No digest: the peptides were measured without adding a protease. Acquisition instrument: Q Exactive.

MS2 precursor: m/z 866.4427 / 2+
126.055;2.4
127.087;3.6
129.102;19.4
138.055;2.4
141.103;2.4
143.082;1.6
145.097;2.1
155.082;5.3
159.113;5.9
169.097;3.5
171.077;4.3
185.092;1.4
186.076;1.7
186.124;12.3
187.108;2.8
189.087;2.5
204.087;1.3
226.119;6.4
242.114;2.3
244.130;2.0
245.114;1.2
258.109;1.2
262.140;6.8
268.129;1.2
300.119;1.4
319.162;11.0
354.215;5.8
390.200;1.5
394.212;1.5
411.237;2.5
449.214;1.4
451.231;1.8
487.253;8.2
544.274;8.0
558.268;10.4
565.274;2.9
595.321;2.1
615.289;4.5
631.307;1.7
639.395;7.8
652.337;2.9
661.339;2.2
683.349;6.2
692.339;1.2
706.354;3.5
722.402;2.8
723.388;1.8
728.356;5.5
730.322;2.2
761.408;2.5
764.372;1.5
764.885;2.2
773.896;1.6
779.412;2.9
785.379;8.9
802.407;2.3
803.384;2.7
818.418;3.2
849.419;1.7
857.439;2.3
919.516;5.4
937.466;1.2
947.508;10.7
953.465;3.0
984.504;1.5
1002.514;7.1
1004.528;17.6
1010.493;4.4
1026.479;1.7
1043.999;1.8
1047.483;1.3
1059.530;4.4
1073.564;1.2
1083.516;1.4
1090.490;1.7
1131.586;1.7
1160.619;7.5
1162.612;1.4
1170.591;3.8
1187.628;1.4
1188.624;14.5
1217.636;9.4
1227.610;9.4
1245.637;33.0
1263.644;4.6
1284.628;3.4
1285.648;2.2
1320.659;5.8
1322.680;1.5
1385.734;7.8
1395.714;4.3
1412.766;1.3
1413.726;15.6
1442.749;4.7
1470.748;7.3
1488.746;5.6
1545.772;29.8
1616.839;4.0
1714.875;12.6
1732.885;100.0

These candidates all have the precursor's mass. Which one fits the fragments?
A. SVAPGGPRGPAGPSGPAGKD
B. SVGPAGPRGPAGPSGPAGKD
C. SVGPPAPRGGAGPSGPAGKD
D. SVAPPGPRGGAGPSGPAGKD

B fits best. Matched ions (b and y): 22 for A, 24 for B, 18 for C and 16 for D.

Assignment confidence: 0.99
Assigned peaks: b15 (1245.637), y18 (1545.772), b12 (1004.528), b17 (1413.726), b14 (1188.624), internal-GK (186.124), y3 (319.162), b11 (947.508), a15 (1217.636), y9 (785.379), y5 (487.253), y6 (544.274), a17 (1385.734), a14 (1160.619), b18 (1470.748), y2 (262.140), b3-H2O (226.119), a2 (159.113), internal-PAGK (354.215), y15 (1320.659), y17 (1488.746), y8 (728.356), a11 (919.516), internal-GP (155.082), a18 (1442.749), y14 (1263.644), y12 (1010.493), b17-H2O (1395.714), b14-H2O (1170.591), internal-GP-CO (127.087), b2-H2O (169.097), y11 (953.465), b9 (779.412), b8 (722.402), b2 (187.108), b9-H2O (761.408), precursor-H2O²⁺ (857.439), internal-GPS (242.114), y18-NH3²⁺ (764.885), b3 (244.130), b6-H2O (451.231), y7 (631.307), y4 (390.200), b5-H2O (394.212), internal-PS (185.092), y2-NH3 (245.114)